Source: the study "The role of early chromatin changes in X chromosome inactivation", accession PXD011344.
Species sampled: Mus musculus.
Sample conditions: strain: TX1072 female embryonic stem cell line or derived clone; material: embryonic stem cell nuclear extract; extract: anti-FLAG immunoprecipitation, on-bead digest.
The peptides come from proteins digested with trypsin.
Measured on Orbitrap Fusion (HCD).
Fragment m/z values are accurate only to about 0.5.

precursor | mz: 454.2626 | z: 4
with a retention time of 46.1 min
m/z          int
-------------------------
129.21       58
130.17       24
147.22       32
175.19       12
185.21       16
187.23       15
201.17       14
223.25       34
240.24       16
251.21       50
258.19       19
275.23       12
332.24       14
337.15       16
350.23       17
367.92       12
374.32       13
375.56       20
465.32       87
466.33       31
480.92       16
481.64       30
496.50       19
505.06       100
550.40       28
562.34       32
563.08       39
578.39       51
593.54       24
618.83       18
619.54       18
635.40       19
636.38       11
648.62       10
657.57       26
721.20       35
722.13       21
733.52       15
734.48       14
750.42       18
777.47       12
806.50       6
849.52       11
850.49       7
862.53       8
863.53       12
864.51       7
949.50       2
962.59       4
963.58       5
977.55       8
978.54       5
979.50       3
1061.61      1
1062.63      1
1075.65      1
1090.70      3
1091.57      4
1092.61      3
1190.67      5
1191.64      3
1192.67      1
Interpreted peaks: 505.06 y8(2+) | 465.32 b4 | 129.21 y1-H2O | 578.39 b5 | 251.21 b2 | 721.20 b12(2+) | 223.25 a2 | 562.34 y9(2+) | 147.22 y1 | 466.33 b4 iso1 | 550.40 b9(2+) or a5 | 375.56 y9(3+) | 258.19 y2-NH3 | 618.83 y10(2+) | 350.23 b3 | 332.24 b3-H2O | 374.32 y3 | 275.23 y2 | 806.50 b7
Proposed peptide: HLVDLLDHRVLEVQK (99%)
Error: +0.2 ppm; Bond coverage: 9 of 14; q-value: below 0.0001; From protein: Plakophilin-4 (Pkp4, Q68FH0); Taxon: Mus musculus